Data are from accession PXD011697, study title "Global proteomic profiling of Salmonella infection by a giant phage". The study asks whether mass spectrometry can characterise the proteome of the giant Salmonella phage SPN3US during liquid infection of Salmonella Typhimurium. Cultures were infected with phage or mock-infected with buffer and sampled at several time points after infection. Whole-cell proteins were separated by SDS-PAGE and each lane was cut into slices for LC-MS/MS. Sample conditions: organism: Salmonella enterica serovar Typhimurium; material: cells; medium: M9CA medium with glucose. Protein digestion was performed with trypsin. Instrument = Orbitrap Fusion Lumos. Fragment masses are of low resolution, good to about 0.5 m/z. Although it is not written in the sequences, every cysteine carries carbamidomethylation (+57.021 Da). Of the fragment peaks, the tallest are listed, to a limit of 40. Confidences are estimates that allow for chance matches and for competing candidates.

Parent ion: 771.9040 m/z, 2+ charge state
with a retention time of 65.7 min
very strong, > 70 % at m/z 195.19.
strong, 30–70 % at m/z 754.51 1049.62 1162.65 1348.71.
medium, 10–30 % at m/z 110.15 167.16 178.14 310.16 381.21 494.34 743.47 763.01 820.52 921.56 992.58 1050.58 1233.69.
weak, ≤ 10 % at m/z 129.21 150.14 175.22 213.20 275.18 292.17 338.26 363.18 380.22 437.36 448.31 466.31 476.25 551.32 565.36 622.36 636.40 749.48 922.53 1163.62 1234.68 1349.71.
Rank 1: GHS(+27.99)ALGATALAQVYR
Certainty: 90%
Modified residues: formylation on S3 | Formula: C67H107N21O21 | Bonds covered: 14 of 14 | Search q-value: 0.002 | Precursor neutral mass: 1541.793 Da
Peak identities: 175.22 y1 +R, 338.26 y2 +Y, 437.36 y3 +V, 565.36 y4 +Q, 636.40 y5 +A, 749.48 y6 +L, 820.52 y7 +A, 921.56 y8 +T, 992.58 y9 +A, 1049.62 y10 +G, 1162.65 y11 +L, 1233.69 y12 +A, 1348.71 y13 +S(+27.99), 743.47 y14++ +H, 195.19 b2 +GH, 310.16 b3 +S(+27.99), 381.21 b4 +A, 494.34 b5 +L, 551.32 b6 +G, 622.36 b7 +A, 178.14 b2-NH3, 292.17 b3-H2O, 363.18 b4-H2O, 476.25 b5-H2O, 167.16 a2, 466.31 a5, 763.01 prec-H2O++, 110.15 imm H, 922.53 y8 13C, 1050.58 y10 13C, 1163.62 y11 13C, 1234.68 y12 13C, 1349.71 y13 13C